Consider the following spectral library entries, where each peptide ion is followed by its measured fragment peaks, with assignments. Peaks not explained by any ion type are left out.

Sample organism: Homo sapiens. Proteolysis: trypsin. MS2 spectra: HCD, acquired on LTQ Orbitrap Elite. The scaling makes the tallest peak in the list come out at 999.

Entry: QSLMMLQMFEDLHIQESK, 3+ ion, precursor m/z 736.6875
(120.081,788) [Imm-F]
(129.102,334) [y1-18]
(130.086,182) [y1-17]
(147.112,311) [y1]
(188.103,380) [a2]
(198.087,407) [b2-18]
(216.098,528) [b2]
(217.137,670) [internal-LM-28]
(234.145,740) [y2]
(235.092,194) [internal-MM-28]
(242.150,638) [internal-LQ]
(245.131,384) [internal-LM]
(260.105,169) [internal-QM]
(263.088,375) [internal-MM]
(311.171,444) [b3-18]
(312.154,570) [b3-17]
(329.181,440) [b3]
(332.162,161) [internal-SLM]
(345.177,210) [y3-18]
(363.186,197) [y3]
(371.197,235) [y6^2+]
(373.190,475) [internal-MLQ]
(376.171,264) [internal-LMM]
(392.143,169) [internal-FED]
(427.738,151) [y7^2+]
(442.210,305) [b4-18]
(443.196,912) [b4-17]
(473.233,168) [y4-18]
(474.219,299) [y4-17]
(491.246,554) [y4]
(504.228,183) [internal-MMLQ]
(573.252,553) [b5-18]
(604.329,645) [y5]
(623.306,323) [y10^2+]
(686.337,344) [b6-18]
(688.827,273) [y11^2+]
(741.388,910) [y6]
(743.856,350) [y12-18^2+]
(744.348,532) [y12-17^2+]
(809.397,195) [y13^2+]
(814.394,406) [b7-18]
(854.473,483) [y7]
(945.440,202) [b8-18]
(969.495,536) [y8]
(1098.543,689) [y9]
(1245.604,999) [y10]
(1376.648,760) [y11]
(1487.680,211) [y12-17]
(1504.702,162) [y12]
Conf.: 99%

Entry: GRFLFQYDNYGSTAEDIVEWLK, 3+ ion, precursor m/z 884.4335
(120.081,691) [Imm-F]
(129.102,284) [y1-18]
(130.086,92) [y1-17]
(136.076,999) [Imm-Y]
(147.113,160) [y1]
(159.091,185) [Imm-W]
(260.198,53) [y2]
(276.135,56) [internal-FQ]
(278.115,62) [internal-NY]
(361.202,91) [b3]
(375.208,55) [b6^2+]
(446.278,200) [y3]
(474.279,88) [b4]
(575.316,214) [y4]
(621.352,100) [b5]
(674.383,176) [y5]
(749.410,275) [b6]
(902.497,155) [y7]
(912.460,93) [b7]
(1013.546,75) [y8-18]
(1027.491,234) [b8]
(1031.539,262) [y8]
(1102.579,228) [y9]
(1141.541,284) [b9]
(1203.615,129) [y10]
(1290.654,91) [y11]
(1347.672,152) [y12]
Conf.: 99%

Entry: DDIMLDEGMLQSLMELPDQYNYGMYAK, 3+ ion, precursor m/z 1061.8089
(129.102,77) [y1-18]
(136.075,85) [Imm-Y]
(147.112,58) [y1]
(201.123,72) [y2-17]
(213.089,55) [internal-PD]
(216.099,48) [internal-QS]
(217.137,81) [internal-IM-28]
(218.149,103) [y2]
(231.061,114) [b2]
(242.150,62) [internal-LQ]
(245.132,52) [internal-IM]
(261.091,196) [internal-ME]
(302.097,58) [internal-DEG]
(316.148,123) [a3]
(332.161,49) [internal-SLM]
(341.144,161) [internal-PDQ]
(344.145,611) [b3]
(360.159,75) [internal-DIM]
(374.176,68) [internal-LME]
(381.213,128) [y3]
(433.136,52) [internal-DEGM]
(461.206,59) [internal-SLME]
(475.184,277) [b4]
(504.210,75) [internal-PDQY]
(512.251,53) [y4]
(569.274,197) [y5]
(588.267,87) [b5]
(618.250,69) [y10-17^2+]
(675.291,305) [y11^2+]
(731.830,75) [y12^2+]
(732.340,200) [y6]
(781.315,67) [internal-PDQYNY]
(832.325,78) [b7]
(846.379,203) [y7]
(889.360,93) [b8]
(1009.446,180) [y8]
(1020.406,160) [b9]
(1120.482,54) [y9-17]
(1133.468,82) [b10]
(1137.497,123) [y9]
(1252.530,104) [y10]
(1330.556,58) [b12-18]
(1331.564,71) [b12-17]
(1332.557,84) [y11-17]
(1349.580,999) [y11]
(1462.667,152) [y12]
(1591.700,70) [y13]
(1592.699,84) [b14]
Conf.: 99%

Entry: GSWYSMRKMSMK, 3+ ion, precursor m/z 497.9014
(129.102,398) [y1-18]
(130.086,193) [y1-17]
(136.076,160) [Imm-Y]
(145.061,130) [b2]
(147.113,288) [y1]
(159.091,999) [Imm-W]
(246.124,140) [internal-SW-28]
(274.118,55) [internal-SW]
(278.154,77) [y2]
(313.129,96) [b3-18]
(365.184,78) [y3]
(456.233,32) [y7^2+]
(490.742,37) [y8-18^2+]
(496.220,36) [y4]
(499.750,314) [y8^2+]
(572.279,131) [y9-18^2+]
(581.282,789) [y9^2+]
(665.312,38) [y10-18^2+]
(665.810,53) [y10-17^2+]
(674.323,236) [y10^2+]
(981.472,30) [y8-17]
(998.492,115) [y8]
(1161.562,49) [y9]
Conf.: 99%